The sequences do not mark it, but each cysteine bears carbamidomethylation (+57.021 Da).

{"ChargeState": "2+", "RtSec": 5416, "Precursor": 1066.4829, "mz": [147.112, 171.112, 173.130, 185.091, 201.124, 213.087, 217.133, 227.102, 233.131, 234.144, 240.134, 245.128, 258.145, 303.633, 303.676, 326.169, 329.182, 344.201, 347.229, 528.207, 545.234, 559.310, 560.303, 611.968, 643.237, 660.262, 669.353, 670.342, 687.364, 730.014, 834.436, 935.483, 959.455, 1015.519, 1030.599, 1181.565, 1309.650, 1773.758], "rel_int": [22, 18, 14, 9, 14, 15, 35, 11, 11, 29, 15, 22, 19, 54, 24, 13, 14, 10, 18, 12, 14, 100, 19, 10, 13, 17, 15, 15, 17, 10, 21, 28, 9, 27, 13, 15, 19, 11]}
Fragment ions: 147.11: y1, 173.13: int(LS-CO), 185.09: int(PD-CO), 201.12: int(LS), 213.09: int(PD), 217.13: a2, 234.14: y2, 245.13: b2, 326.17: int(PDL), 347.23: y3, 528.21: b5-NH3, 545.23: b5, 559.31: y5, 643.24: b6-NH3, 660.26: b6, 669.35: y6-H2O, 670.34: y6-NH3, 687.36: y6, 834.44: y7, 935.48: y8, 1309.65: y11
Interpretation: PFNGEDYTCITFQPDLSK (confidence 99%)
Formula: C95H138N22O32S
Precursor mass error: -2.6 ppm
Intensity explained: 61%
Backbone bonds with an ion: 11 of 17
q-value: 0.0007
Neutral mass: 2130.951 Da
Order not fixed by the main ion series: P1-F2, N3-E5, T8-I10, P14-D15

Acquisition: The study covers Caenorhabditis elegans and Homo sapiens. The protein sample was treated with trypsin for digestion. Which instrument and fragmentation? Q Exactive HF and HCD.